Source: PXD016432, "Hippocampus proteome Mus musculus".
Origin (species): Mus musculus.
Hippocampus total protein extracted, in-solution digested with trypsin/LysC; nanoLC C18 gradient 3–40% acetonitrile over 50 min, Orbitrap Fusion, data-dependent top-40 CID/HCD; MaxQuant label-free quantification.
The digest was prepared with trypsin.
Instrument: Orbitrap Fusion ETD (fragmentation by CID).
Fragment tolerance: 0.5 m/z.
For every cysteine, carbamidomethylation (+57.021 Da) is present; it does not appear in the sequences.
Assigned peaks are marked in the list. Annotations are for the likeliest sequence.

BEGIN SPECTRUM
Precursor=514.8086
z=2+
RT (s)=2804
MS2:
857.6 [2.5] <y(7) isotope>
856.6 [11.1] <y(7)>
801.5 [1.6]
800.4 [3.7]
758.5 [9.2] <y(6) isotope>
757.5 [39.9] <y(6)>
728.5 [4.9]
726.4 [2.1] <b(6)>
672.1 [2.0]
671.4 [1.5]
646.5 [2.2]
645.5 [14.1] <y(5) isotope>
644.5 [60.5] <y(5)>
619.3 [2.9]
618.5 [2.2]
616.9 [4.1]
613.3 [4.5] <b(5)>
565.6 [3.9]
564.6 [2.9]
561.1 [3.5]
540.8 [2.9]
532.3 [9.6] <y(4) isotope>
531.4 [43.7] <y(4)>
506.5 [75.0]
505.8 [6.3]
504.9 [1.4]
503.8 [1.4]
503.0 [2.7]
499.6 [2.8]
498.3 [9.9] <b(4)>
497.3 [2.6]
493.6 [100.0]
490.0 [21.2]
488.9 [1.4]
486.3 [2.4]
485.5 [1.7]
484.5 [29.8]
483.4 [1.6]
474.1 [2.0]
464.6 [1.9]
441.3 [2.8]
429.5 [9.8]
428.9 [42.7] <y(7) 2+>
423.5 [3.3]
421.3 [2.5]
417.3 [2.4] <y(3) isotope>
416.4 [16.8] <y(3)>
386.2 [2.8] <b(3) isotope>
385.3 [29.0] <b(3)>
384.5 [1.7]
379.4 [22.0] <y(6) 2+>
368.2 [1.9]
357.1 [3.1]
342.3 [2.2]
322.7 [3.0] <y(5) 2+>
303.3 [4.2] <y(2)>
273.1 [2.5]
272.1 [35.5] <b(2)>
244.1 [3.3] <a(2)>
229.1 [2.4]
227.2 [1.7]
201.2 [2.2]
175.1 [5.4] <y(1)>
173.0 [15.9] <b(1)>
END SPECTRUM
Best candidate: [+43.0058]-EVLLDIKR [90%]
Modifications: carbamylation on the N-terminus
Calculated mass: 1027.6026 Da
Mass error: +0.1 ppm
Matched intensity: 54%
Bonds covered: 7 of 7
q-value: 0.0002
Measured neutral mass: 1027.603 Da
Residues whose order the peaks leave open: none